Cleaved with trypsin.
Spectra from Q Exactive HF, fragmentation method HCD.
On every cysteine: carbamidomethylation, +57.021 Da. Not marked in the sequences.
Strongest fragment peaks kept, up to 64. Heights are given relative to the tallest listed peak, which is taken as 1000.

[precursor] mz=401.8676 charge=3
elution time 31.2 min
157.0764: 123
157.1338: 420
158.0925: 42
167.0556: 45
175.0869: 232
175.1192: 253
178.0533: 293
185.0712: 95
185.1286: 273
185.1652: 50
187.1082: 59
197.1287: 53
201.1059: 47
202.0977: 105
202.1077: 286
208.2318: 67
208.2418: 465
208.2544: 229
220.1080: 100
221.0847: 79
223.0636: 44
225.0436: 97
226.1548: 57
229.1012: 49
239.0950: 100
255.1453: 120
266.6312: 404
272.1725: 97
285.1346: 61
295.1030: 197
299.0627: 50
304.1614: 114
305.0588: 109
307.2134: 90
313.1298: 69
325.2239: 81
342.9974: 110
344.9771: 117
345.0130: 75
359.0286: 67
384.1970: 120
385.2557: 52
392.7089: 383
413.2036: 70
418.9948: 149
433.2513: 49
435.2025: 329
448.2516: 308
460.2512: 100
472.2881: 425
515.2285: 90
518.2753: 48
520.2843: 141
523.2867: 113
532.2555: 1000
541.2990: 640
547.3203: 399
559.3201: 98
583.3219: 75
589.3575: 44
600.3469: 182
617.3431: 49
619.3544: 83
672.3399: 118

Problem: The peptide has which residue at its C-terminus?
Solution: Arginine (R).

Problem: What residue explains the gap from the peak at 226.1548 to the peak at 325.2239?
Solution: The gap comes to 99.0691. The residue that fits is valine (V), residue mass 99.0684.

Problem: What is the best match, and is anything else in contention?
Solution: KPVSEMPMER
Reliability: 99%

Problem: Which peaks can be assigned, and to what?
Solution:
158.0925: y1-NH3
175.1192: y1
226.1548: b2
266.6312: y4^2
304.1614: y2
307.2134: b3-H2O
325.2239: b3
413.2036: int(PVSE)
435.2025: y3
515.2285: y4-NH3
523.2867: b5-H2O
532.2555: y4
541.2990: b5
672.3399: b6

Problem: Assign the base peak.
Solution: Ion y4 is the peak at m/z 532.2555: the last 4 residues (PMER), charge 1+.

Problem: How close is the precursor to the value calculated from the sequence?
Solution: +1.8 ppm, based on a calculated m/z of 401.8669.